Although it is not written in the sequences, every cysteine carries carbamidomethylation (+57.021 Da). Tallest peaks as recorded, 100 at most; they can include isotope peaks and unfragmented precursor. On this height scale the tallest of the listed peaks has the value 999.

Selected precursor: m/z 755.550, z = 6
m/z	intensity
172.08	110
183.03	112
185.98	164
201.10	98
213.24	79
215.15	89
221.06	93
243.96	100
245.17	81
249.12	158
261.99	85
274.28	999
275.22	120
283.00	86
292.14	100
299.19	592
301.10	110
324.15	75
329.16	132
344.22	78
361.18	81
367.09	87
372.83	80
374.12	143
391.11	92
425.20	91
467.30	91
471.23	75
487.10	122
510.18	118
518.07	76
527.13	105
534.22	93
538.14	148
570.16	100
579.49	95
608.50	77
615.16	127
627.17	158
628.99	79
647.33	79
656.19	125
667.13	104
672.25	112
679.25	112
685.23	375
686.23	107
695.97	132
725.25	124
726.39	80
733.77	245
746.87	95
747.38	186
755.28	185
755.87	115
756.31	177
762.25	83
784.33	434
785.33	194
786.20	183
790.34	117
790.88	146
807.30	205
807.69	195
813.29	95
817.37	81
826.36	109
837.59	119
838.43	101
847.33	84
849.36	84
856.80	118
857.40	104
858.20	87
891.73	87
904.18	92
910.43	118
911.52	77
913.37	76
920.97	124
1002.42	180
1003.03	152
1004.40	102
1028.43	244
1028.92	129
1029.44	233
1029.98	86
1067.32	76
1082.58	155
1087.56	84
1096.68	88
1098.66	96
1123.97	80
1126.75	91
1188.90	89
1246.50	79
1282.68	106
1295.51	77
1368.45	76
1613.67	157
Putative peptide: LHTDAFVPGQPFELQFLVLENEYQVFVNN[Ammonia-loss]KPICQFAHR [very low]; alternatively LHTDAFVPGQPFELQFLVLENEYQVFVN[Ammonia-loss]NKPICQFAHR [very low]
Positional isomers that this scan does not fully resolve.
Precursor neutral mass: 4527.256 Da
Fragment matches for the leading candidate: 324.15 a3, 510.18 a5, 538.14 b5, 685.23 b6, 686.23 b6 iso1, 733.77 y12(2+), 784.33 b7, 785.33 b7 iso1, 807.30 y13(2+), 910.43 a9, 913.37 y7-18, 920.97 y15(2+), 1002.42 y16(2+), 1028.43 y8, 1123.97 y18(2+), 1613.67 y13

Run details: enzyme=trypsin. Fragmentation by HCD. Low-resolution MS/MS; allow 0.5 m/z on fragment masses.